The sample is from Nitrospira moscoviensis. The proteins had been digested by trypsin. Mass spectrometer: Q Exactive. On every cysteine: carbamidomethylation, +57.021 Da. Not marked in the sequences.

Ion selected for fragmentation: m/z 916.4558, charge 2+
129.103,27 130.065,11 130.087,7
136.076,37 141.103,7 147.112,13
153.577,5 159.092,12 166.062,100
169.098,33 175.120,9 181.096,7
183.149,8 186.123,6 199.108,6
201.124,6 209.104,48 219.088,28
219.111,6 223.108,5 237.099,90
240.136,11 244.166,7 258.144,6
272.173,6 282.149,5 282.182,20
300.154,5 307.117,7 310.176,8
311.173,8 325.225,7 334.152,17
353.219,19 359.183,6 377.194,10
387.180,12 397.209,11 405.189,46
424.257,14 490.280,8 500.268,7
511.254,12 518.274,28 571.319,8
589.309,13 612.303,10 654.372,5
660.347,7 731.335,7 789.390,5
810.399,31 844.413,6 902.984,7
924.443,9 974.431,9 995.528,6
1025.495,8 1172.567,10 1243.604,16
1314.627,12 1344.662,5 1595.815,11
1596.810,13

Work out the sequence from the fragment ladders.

Precursor m/z 916.4558 at 2+ works out to 1830.897 Da neutral mass.

Reading from the C-terminal end, the y series starts at water plus a proton (19.018):
y1 147.112: +128.094 = K
y2 310.176: +163.064 = Y
y3 397.209: +87.033 = S
y4 511.254: +114.045 = N
y5 612.303: +101.049 = T
y7 810.399: +198.096 = a gap that could be P + T
y8 924.443: +114.044 = N
y9 1025.495: +101.052 = T
y10 1172.567: +147.072 = F
y11 1243.604: +71.037 = A
y12 1314.627: +71.023 = A
y(n) 1595.815: +281.188 = unidentified residues
Final y -> MH+: 236.09 = unidentified residues

The b ladder begins at 1.007 (a proton) and is read from the N-terminus:
b1 166.062: +165.055 = H with the terminal +27.99
b2 237.099: +71.037 = A
b3 334.152: +97.053 = P
b4 405.189: +71.037 = A
b5 518.274: +113.085 = L/I
b6 589.309: +71.035 = A
b7 660.347: +71.038 = A

Putting the steps together: [+27.9949]-HAPALAAFTN[198.096]TNSYK. This is not a full sequence. L stands for leucine or isoleucine, which have the same mass.

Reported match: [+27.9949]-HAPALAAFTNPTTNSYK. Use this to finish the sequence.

Gap 198.096 -> PT (198.100)
Its calculated mass is 1830.890 Da, and the precursor gives 1830.897.

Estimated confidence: 90%
What each peak is:
147.11 y1
310.18 y2
397.21 y3
511.25 y4
612.30 y5
810.40 y7
924.44 y8
1025.50 y9
1172.57 y10
1243.60 y11
1314.63 y12
1595.82 y15
166.06 b1
237.10 b2
334.15 b3
405.19 b4
518.27 b5
589.31 b6
660.35 b7
129.10 y1-H2O
130.09 y1-NH3
219.09 b2-H2O
387.18 b4-H2O
500.27 b5-H2O
209.10 a2
377.19 a4
490.28 a5
141.10 internal-AP-CO
169.10 internal-AP
181.10 internal-PT-H2O
199.11 internal-PT
219.11 internal-AF
240.14 internal-APA
282.18 internal-PAL
300.15 internal-PTT
353.22 internal-APAL
424.26 internal-PALAA
136.08 imm Y
1596.81 y15 isotope